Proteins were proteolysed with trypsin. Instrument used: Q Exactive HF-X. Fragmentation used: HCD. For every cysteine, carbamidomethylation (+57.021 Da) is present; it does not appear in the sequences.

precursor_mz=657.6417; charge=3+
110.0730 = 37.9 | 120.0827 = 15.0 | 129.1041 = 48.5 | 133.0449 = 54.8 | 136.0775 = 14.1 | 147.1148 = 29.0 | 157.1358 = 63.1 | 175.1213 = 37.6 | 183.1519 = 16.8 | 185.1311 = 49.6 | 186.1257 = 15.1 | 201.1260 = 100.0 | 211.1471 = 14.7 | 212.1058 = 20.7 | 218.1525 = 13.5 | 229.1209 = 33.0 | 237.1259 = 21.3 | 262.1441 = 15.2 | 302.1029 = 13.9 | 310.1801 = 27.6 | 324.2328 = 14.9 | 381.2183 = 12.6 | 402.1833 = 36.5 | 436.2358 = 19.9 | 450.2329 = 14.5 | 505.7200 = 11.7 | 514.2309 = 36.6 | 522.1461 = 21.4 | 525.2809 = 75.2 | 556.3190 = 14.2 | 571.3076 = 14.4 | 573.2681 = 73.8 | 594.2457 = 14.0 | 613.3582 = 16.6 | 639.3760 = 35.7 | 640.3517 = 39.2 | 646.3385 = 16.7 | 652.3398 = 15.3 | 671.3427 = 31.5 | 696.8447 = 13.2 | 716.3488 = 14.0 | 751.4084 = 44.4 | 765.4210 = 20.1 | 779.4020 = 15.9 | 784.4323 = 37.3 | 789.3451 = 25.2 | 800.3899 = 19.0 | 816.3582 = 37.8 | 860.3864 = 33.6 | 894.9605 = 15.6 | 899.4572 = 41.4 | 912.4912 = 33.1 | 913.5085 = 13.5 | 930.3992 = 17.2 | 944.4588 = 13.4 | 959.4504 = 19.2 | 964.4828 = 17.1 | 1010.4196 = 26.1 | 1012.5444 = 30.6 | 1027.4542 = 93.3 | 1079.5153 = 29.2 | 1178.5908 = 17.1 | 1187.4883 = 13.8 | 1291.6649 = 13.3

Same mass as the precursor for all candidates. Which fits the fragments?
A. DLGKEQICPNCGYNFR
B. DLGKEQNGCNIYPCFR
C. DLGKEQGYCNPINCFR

A, which is DLGKEQICPNCGYNFR. The b and y ions that match come to 12 for A, 3 for B and 3 for C.

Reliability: 0.99
Fragment annotation: 120.0827 (imm. F), 133.0449 (imm. C(cam)), 136.0775 (imm. Y), 175.1213 (y1+), 201.1260 (a2+), 229.1209 (b2+), 402.1833 (internal-QIC), 436.2358 (y3+), 505.7200 (y8-NH3++), 514.2309 (y8++), 594.2457 (y9++), 671.3427 (b6+), 784.4323 (b7+), 816.3582 (y6+), 930.3992 (y7+), 944.4588 (b8+), 1010.4196 (y8-NH3+), 1027.4542 (y8+), 1187.4883 (y9+)